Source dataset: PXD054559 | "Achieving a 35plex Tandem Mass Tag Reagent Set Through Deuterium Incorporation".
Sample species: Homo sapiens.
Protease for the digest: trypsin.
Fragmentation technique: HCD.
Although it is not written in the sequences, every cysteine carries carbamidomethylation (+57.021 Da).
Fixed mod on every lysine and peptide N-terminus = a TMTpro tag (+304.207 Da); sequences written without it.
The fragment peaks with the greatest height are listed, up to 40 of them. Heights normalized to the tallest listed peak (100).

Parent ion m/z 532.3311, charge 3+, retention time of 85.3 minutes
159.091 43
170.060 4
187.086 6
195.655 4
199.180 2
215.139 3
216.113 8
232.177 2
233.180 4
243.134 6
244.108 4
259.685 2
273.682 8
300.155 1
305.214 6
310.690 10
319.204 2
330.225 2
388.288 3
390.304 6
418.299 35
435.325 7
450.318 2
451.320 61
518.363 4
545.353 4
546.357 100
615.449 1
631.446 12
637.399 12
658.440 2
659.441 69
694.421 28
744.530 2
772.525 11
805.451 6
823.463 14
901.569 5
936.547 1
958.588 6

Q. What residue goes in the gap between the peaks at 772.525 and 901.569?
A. The two peaks differ by 129.044; this matches glutamate (E), residue mass 129.043.

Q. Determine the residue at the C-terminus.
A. Lysine (K)

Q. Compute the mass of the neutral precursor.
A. 1593.971 Da, which is the difference m/z − 1.00728 multiplied by 3.

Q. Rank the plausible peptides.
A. IQILEGWK, probability 99%

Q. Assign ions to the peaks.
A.
y1: 451.320
y2: 637.399
y2 2+: 319.204
y3: 694.421
y4: 823.463
y5: 936.547
b1: 418.299
b2: 546.357
b3: 659.441
b4: 772.525
b5: 901.569
b6: 958.588
y2-NH3 2+: 310.690
y4-H2O: 805.451
a1: 390.304
a2: 518.363
a3: 631.446
a4: 744.530
int. LE-CO: 215.139
int. GW-CO: 216.113
int. LE: 243.134
int. GW: 244.108
int. LEG: 300.155
immonium W: 159.091
whole tag: 305.214

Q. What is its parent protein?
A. NAD(P)H dehydrogenase [quinone] 1 (NQO1, P15559), residues 202 to 209.

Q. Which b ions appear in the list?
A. b1, b2, b3, b4, b5 and b6.